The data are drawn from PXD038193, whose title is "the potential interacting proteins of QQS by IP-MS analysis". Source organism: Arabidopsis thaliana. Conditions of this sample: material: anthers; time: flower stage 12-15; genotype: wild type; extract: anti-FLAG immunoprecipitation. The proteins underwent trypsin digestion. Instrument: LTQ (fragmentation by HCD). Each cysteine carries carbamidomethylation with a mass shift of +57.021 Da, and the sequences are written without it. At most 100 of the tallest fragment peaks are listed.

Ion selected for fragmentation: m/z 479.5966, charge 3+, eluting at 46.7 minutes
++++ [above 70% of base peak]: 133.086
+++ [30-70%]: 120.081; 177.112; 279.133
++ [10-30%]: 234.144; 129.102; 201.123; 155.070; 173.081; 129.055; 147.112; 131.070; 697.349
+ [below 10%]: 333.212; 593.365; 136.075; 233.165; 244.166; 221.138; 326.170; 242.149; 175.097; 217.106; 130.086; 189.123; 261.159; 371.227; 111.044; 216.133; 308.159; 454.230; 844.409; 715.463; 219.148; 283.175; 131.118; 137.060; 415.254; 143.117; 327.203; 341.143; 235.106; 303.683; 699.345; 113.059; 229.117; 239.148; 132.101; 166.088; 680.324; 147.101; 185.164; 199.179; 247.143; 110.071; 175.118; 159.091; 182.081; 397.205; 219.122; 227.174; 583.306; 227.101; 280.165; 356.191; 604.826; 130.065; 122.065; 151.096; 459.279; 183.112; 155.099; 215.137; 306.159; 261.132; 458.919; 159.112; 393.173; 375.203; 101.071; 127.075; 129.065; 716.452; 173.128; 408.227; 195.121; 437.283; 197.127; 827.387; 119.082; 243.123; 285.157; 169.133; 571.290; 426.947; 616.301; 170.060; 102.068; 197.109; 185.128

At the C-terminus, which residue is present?
K, that is, lysine.

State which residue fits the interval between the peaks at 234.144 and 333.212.
The observed gap, 99.068, agrees with the residue mass of valine (V), 99.068.

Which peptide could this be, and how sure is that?
DLKPENFLFVSK - 99%

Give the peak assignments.
- 120.08: immonium F
- 129.10: y1-18
- 130.09: y1-17
- 147.11: y1
- 201.12: a2
- 216.13: y2-18
- 219.12: b4-17^2
- 229.12: b2
- 234.14: y2
- 333.21: y3
- 341.14: internal PEN
- 375.20: internal NFL
- 408.23: internal FLF
- 583.31: b5
- 593.37: y5
- 604.83: y10^2
- 680.32: b6-17
- 697.35: b6
- 827.39: b7-17
- 844.41: b7

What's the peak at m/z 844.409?
The annotation at m/z 844.409 is b7, which stands for the first 7 residues (DLKPENF), charge 1+.